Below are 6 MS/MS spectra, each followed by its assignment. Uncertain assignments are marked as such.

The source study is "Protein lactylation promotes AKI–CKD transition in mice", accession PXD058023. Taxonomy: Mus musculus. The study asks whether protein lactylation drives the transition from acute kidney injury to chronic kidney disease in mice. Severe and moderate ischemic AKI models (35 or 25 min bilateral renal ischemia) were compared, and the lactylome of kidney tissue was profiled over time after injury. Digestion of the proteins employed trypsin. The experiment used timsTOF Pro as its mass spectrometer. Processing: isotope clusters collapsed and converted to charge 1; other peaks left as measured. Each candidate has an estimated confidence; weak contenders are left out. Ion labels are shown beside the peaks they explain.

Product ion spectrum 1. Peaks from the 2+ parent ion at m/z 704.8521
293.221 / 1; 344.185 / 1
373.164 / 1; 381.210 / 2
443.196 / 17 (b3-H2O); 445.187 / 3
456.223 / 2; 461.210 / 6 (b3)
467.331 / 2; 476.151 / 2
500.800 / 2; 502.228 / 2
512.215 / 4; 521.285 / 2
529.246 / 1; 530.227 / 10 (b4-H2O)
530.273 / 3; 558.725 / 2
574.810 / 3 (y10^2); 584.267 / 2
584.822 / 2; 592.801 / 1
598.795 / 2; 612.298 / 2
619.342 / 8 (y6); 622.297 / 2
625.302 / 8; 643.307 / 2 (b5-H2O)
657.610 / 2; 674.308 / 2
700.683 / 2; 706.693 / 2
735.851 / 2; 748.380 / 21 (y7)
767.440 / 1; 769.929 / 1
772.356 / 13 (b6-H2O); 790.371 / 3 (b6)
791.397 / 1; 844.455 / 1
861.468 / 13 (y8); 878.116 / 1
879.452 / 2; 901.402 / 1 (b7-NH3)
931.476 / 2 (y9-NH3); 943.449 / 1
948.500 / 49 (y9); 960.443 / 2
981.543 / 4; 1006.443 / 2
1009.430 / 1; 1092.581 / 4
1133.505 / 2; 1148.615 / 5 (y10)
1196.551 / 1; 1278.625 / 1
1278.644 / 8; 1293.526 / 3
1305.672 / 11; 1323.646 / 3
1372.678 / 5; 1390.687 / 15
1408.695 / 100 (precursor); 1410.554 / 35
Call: EMK[+72.0211]SLEQSGSLK (uncertain)

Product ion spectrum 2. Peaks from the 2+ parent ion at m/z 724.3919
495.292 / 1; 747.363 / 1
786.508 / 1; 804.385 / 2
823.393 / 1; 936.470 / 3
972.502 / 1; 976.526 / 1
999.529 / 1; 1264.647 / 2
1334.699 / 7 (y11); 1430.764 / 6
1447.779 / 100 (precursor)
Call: IPAGEDYSLK[+86.0368]LR (outside chance)

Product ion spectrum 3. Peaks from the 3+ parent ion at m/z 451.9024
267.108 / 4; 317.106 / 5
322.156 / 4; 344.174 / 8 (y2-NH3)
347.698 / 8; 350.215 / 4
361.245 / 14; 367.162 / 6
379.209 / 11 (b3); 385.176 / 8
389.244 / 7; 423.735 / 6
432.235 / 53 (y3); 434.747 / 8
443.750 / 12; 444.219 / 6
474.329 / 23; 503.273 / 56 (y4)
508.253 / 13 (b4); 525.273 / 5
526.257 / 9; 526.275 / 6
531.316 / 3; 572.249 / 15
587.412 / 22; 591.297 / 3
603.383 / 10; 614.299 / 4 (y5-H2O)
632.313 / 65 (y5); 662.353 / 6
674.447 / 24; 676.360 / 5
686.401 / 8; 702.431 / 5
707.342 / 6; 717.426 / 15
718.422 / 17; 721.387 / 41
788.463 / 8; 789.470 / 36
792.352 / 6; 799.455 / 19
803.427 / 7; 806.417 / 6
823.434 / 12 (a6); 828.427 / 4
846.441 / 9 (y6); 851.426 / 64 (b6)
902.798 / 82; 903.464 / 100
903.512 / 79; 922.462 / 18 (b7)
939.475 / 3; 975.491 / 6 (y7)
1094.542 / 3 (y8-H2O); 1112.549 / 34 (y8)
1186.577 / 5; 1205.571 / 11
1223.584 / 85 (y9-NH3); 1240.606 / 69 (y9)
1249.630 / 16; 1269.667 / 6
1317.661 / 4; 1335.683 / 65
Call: LQHEK[+86.0368]EAAWR (probable)

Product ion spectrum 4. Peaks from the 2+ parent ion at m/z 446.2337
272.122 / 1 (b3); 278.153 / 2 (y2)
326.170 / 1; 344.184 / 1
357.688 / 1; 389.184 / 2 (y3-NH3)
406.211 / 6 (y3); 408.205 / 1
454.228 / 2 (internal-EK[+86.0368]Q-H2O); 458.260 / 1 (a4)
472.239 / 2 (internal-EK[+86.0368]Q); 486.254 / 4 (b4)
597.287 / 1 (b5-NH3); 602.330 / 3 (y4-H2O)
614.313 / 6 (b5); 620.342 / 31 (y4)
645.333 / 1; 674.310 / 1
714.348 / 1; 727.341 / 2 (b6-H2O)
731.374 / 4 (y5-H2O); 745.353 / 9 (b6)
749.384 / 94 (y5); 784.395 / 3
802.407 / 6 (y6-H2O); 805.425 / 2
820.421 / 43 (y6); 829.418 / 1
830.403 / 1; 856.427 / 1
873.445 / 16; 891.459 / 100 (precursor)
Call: AAEK[+86.0368]QMK (probable)

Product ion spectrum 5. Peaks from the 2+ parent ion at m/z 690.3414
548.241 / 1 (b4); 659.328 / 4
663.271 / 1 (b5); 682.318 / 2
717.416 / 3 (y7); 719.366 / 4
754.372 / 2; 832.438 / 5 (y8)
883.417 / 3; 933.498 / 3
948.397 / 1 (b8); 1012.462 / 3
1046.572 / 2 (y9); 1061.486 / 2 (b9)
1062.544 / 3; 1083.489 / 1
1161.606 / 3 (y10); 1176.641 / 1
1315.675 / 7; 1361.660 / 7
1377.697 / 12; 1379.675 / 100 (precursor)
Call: M[+15.9949]ADK[+86.0368]DGDLIATK (uncertain)

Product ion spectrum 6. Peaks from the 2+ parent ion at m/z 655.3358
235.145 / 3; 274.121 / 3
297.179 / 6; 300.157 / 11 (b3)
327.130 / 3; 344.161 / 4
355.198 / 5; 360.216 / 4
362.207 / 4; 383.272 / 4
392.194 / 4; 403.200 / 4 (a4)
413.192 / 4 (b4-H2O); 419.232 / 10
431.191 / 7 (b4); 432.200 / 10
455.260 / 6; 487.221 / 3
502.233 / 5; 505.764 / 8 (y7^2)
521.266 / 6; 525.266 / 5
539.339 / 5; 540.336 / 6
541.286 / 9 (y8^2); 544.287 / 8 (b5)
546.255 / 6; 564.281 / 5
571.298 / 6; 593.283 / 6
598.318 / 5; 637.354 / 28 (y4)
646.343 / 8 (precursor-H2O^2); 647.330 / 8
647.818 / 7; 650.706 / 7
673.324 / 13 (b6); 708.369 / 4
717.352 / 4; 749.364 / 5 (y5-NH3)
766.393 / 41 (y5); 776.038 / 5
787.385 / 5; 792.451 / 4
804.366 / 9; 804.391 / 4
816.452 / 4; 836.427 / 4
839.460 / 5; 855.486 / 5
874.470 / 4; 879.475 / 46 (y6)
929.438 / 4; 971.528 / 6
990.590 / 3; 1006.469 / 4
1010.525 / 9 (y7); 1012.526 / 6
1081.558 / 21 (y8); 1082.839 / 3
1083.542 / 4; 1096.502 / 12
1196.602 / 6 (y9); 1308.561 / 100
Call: LDAMLEEFK[+86.0368]K (uncertain); alternatively LDAMLEEFKK[+86.0368] (uncertain)
Localization is not certain.